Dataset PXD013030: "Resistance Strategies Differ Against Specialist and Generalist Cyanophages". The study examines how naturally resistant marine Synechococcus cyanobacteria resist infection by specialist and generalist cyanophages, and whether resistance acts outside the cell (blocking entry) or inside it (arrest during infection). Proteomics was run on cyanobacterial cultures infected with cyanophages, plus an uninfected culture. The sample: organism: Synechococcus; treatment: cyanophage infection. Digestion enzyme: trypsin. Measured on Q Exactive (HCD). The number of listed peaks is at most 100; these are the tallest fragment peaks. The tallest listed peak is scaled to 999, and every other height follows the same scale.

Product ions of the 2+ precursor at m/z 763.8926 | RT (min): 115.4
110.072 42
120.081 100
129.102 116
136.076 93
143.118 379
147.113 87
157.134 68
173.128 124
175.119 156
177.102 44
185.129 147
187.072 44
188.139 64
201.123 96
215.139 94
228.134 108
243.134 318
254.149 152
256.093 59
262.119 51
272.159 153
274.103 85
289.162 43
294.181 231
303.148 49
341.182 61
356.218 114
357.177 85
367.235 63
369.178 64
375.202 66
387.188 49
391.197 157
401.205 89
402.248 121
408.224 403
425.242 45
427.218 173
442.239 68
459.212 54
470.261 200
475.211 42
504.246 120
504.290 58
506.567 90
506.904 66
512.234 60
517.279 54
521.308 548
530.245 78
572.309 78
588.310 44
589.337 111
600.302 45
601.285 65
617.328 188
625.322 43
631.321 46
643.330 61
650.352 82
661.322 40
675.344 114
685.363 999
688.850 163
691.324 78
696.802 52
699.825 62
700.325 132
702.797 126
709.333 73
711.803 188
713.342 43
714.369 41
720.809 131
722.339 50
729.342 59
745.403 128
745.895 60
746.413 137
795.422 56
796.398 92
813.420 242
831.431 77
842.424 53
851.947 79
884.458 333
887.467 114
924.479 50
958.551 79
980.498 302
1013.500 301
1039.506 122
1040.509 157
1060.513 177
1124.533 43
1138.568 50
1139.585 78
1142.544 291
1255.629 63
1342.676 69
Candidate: IASLEEAQPADLNR, 99%
Calculated mass: 1525.7736 Da | Intensity explained: 30%
Annotation: 157.134: a2+ | 175.119: y1+ | 185.129: b2+ | 254.149: b3-H2O+ | 272.159: b3+ | 289.162: y2+ | 367.235: b4-H2O+ | 401.205: int ASLE | 402.248: y3+ | 588.310: y5+ | 625.322: b6-H2O+ | 643.330: b6+ | 685.363: y6+ | 714.369: b7+ | 796.398: y7-NH3+ | 813.420: y7+ | 842.424: b8+ | 884.458: y8+ | 1013.500: y9+ | 1124.533: y10-H2O+ | 1142.544: y10+ | 1255.629: y11+